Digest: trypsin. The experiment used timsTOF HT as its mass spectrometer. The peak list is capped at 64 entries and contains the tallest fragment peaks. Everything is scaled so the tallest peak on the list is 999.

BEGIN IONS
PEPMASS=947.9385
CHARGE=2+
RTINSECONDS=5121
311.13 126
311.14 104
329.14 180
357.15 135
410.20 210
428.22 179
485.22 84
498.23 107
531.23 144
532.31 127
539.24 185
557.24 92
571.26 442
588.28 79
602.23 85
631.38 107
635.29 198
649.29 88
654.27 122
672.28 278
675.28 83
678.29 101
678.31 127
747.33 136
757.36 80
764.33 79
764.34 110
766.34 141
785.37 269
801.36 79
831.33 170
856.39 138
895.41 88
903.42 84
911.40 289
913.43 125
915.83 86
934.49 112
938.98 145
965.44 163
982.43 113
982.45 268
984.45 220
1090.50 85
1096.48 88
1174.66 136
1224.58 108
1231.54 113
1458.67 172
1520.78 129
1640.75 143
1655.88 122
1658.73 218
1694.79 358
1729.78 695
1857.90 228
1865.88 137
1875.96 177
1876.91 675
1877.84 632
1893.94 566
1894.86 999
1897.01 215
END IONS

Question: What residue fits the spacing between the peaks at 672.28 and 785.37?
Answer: Spacing 113.09 -> leucine or isoleucine (L/I), residue mass 113.08.

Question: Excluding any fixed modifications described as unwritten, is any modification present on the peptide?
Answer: None to report.

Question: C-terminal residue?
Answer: Phenylalanine, F.

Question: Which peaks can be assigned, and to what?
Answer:
| m/z | ion |
|---|---|
| 498.23 | y4 |
| 635.29 | y5 |
| 764.34 | y6 |
| 911.40 | y7 |
| 982.45 | y8 |
| 1694.79 | y14 |
| 329.14 | b3 |
| 428.22 | b4 |
| 672.28 | b6 |
| 785.37 | b7 |
| 913.43 | b8 |
| 984.45 | b9 |
| 1658.73 | b14 |
| 1729.78 | b15 |
| 311.13 | b3-H2O |
| 410.20 | b4-H2O |
| 539.24 | b5-H2O |
| 654.27 | b6-H2O |
| 895.41 | b8-H2O |
| 1640.75 | b14-H2O |
| 856.39 | b15-H2O(2+) |
| 1894.86 | precursor |

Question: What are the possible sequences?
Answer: EAQVEDLQAFEHFNAF, 0.99

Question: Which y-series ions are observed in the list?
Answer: y4, y5, y6, y7, y8 and y14.

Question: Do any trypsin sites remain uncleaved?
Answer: Count: 0.

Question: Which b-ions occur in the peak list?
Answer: b3, b4, b6, b7, b8, b9, b14 and b15.

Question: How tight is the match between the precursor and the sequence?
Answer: The calculated m/z comes out at 947.9339, for an error of +4.8 ppm.